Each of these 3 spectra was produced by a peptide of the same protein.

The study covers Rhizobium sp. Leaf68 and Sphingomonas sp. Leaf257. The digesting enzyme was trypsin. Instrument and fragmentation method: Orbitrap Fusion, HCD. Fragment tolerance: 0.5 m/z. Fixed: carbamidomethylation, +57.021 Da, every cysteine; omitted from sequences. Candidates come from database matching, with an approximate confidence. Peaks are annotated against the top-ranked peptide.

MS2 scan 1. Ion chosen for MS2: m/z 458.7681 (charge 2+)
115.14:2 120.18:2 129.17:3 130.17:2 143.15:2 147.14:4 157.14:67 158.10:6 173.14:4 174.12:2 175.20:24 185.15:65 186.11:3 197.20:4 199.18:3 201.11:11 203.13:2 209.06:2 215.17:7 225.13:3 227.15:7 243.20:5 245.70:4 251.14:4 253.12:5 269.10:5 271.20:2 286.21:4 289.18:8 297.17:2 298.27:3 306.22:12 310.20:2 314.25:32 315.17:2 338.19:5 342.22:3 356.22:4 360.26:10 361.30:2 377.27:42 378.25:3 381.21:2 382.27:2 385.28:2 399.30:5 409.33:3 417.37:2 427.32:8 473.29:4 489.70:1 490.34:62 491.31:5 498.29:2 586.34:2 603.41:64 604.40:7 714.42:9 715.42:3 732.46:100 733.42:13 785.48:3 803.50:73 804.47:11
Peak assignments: 157.14: a2 or y1-H2O, 175.20: y1, 185.15: b2, 245.70: y4++, 286.21: a3, 289.18: y2-NH3, 306.22: y2, 314.25: b3, 360.26: y3-NH3, 361.30: y3-NH3 isotope, 377.27: y3, 378.25: y3 isotope, 399.30: a4, 409.33: b4-H2O, 427.32: b4, 473.29: y4-NH3, 490.34: y4, 491.31: y4 isotope, 603.41: y5, 604.40: y5 isotope, 714.42: y6-H2O, 732.46: y6, 733.42: y6 isotope, 785.48: y7-H2O, 803.50: y7, 804.47: y7 isotope
Best match: IAELLAMR, probability 99%

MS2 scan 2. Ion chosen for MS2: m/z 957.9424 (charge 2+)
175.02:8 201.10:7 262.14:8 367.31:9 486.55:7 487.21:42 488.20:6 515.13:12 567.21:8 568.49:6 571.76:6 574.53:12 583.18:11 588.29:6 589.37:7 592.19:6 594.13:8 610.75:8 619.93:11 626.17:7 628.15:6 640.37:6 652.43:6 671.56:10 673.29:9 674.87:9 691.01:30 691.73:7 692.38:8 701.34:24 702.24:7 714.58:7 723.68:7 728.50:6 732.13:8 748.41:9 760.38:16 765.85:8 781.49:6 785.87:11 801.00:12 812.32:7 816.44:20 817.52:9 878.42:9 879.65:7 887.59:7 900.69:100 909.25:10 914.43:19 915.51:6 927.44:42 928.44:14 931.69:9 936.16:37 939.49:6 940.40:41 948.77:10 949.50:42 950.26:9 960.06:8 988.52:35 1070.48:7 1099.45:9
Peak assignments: 175.02: y1, 487.21: y5, 488.20: y5 isotope, 515.13: b5, 701.34: y7, 702.24: y7 isotope, 785.87: b16++, 812.32: b8, 816.44: y8, 817.52: y8 isotope, 900.69: y18++, 914.43: y9-NH3, 915.51: y9-NH3 isotope, 927.44: b9, 928.44: b9 isotope, 948.77: p-H2O++, 988.52: y10, 1099.45: b11
Best match: DAGRDVTPDGDDVDAAIGR, probability 99%

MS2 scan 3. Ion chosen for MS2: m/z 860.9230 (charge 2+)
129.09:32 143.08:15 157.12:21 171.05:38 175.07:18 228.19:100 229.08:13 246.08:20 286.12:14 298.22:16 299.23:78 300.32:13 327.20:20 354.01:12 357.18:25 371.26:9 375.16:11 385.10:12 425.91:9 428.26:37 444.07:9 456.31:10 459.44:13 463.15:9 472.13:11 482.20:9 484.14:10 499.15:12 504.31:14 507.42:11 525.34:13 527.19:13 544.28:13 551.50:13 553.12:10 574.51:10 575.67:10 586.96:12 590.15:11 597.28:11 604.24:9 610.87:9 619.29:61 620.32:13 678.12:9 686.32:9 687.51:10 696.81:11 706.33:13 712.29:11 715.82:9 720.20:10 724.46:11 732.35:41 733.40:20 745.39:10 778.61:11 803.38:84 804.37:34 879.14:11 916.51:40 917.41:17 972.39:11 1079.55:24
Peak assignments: 143.08: a2, 157.12: y1-H2O, 171.05: b2, 175.07: y1, 228.19: b3 or y2-H2O, 246.08: y2, 299.23: a4, 327.20: b4, 357.18: y3-H2O, 375.16: y3, 428.26: a5, 456.31: b5, 504.31: y4, 527.19: b6, 619.29: y5, 620.32: y5 isotope, 732.35: y6, 733.40: y6 isotope, 803.38: y7, 804.37: y7 isotope, 916.51: y8, 917.41: y8 isotope, 1079.55: y9
Best match: VAGVEADYLALDEEAR, probability 99%

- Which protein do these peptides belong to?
  Phosphoenolpyruvate carboxylase (ppc, A0ABU5LMV0, Sphingomonas sanguinis).

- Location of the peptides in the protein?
  IAELLAMR (148-155), DAGRDVTPDGDDVDAAIGR (156-174), VAGVEADYLALDEEAR (410-425).

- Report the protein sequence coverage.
  5% (43 of 891 residues).